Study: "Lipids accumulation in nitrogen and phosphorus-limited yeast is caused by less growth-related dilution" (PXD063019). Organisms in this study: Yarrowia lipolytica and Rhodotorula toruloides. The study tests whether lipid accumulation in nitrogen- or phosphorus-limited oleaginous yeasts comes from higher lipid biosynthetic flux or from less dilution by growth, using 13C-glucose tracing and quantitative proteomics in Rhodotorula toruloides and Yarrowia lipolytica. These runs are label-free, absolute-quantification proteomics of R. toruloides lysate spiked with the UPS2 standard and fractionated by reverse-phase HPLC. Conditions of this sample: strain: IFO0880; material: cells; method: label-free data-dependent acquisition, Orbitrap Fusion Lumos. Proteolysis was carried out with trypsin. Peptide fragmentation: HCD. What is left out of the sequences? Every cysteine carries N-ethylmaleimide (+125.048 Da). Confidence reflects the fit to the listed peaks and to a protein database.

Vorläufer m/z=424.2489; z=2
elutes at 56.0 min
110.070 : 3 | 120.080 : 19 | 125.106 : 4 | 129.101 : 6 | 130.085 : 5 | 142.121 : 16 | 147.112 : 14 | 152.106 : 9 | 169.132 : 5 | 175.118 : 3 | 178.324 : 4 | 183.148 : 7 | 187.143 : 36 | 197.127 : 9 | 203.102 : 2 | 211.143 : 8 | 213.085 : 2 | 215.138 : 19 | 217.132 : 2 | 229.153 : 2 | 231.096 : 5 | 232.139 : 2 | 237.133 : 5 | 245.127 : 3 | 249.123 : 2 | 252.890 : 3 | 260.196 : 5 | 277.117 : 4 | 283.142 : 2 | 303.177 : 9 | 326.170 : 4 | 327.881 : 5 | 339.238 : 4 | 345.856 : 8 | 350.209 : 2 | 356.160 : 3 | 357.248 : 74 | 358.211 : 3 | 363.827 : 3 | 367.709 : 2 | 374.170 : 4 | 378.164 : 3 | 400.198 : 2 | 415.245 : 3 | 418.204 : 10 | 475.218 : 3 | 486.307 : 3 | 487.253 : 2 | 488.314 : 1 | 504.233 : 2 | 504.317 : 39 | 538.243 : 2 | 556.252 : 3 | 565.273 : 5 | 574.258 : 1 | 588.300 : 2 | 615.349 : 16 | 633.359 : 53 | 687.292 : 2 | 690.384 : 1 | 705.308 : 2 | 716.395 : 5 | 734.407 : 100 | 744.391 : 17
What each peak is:
ion	m/z
F immonium	120.080
y1-H2O	129.101
y1-NH3	130.085
y1	147.112
internal PL-CO	183.148
a2	187.143
b2-H2O	197.127
internal TE-CO	203.102
internal PL	211.143
internal TE-H2O	213.085
b2	215.138
internal FP-CO	217.132
internal TE	231.096
internal FP	245.127
internal EF-CO	249.123
y2	260.196
internal EF	277.117
b3-H2O	326.170
y3-H2O	339.238
internal EFP-H2O	356.160
y3	357.248
internal FPL	358.211
y6^2	367.709
internal EFP	374.170
internal TEF	378.164
prec-H2O^2	415.245
internal TEFP	475.218
y4-H2O	486.307
internal EFPL	487.253
y4	504.317
b5	588.300
y5-H2O	615.349
y5	633.359
y6-H2O	716.395
y6	734.407
First choice: LTEFPLK 0.99
PTMs: none | Elemental formula: C41H66N8O11 | Theoretical neutral mass: 846.4851 Da | Matched intensity: 78% | Bond coverage: 6 of 6 | Neutral mass: 846.483 Da | Order taken from the database: none